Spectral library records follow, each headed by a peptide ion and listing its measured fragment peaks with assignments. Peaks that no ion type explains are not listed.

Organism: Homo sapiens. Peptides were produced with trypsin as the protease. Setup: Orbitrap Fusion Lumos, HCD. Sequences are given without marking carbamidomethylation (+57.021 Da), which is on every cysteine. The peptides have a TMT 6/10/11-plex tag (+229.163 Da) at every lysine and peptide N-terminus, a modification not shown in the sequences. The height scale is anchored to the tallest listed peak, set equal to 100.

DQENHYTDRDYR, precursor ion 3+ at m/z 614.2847
* 110.071  19 [imm H]
* 136.075  8 [imm Y]
* 158.092  3 [y1-NH3]
* 175.119  18 [y1]
* 230.170  8 [intact tag]
* 272.135  6 [internal DR]
* 305.159  9 [y4++]
* 321.156  6 [y2-NH3]
* 338.183  100 [y2]
* 345.199  9 [b1]
* 427.205  7 [b5++]
* 453.209  3 [y3]
* 473.258  5 [b2]
* 602.302  10 [b3]
* 608.617  5 [precursor-NH3+++]
* 688.349  4 [a4]
* 694.825  3 [b9++]
* 716.346  29 [b4]
* 743.833  5 [b10-NH3++]
* 744.330  9 [b10-NH3++ 13C]
* 752.340  31 [b10++]
* 808.367  7 [y6-NH3]
* 825.399  4 [y6]
* 853.409  4 [b5]
* 971.430  5 [y7-NH3]
* 972.428  5 [y7-NH3 13C]
* 1232.538  3 [b8]
* 1233.545  4 [b8 13C]
P(correct): 99%

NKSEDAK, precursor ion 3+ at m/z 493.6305
* 230.170  100 [intact tag]
* 344.212  8 [b1]
* 351.241  8 [b2++]
* 376.276  29 [y1]
* 394.757  10 [b3++]
* 447.313  61 [y2]
* 459.275  11 [b4++]
* 487.631  12 [precursor-H2O+++]
* 487.957  19 [precursor-NH3+++]
* 516.790  83 [b5++]
* 562.342  10 [y3]
* 568.341  10 [y6++]
* 691.372  11 [y4]
* 778.421  11 [y5]
* 1032.580  8 [b5]
P(correct): 99%